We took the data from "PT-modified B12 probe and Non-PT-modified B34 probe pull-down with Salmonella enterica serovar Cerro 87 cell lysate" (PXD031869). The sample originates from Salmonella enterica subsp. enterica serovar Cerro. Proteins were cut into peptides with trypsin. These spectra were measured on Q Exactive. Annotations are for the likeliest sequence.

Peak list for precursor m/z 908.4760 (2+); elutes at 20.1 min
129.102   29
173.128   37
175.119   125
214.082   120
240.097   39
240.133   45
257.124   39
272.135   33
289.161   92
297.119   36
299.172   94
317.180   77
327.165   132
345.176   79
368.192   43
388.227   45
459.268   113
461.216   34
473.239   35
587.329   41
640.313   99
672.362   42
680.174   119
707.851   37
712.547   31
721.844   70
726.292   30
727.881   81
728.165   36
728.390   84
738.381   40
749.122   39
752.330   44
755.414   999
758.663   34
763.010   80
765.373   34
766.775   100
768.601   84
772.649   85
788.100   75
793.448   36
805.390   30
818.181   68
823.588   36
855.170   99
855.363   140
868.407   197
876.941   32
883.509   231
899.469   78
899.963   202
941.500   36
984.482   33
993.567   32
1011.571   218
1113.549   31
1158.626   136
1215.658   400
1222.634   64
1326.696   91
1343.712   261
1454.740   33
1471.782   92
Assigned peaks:
y1 +R 175.119
y2 +N 289.161
y3 +V 388.227
y4 +A 459.268
y5 +Q 587.329
y7 +PA 755.414
y8 +K 883.509
y9 +Q 1011.571
y10 +F 1158.626
y11 +G 1215.658
y12 +Q 1343.712
y12(2+) 672.362
y13 +Q 1471.782
b4 345.176
b5 +Q 473.239
b8 +QGF 805.390
y2-17 272.135
y7-17 738.381
y12-17 1326.696
y13-17 1454.740
y13-17(2+) 727.881
b3-18 214.082
b4-18 327.165
b7-18 640.313
a4 317.180
prec-18(2+) 899.469
prec-17(2+) 899.963
QQ internal 257.124
QAV internal 299.172
PAQA internal 368.192
QQGF internal 461.216
Shortlist:
- GSSLQQGFQKPAQAVNR	firm
Chemical formula: C77H126N26O25
Mass error: -0.7 ppm
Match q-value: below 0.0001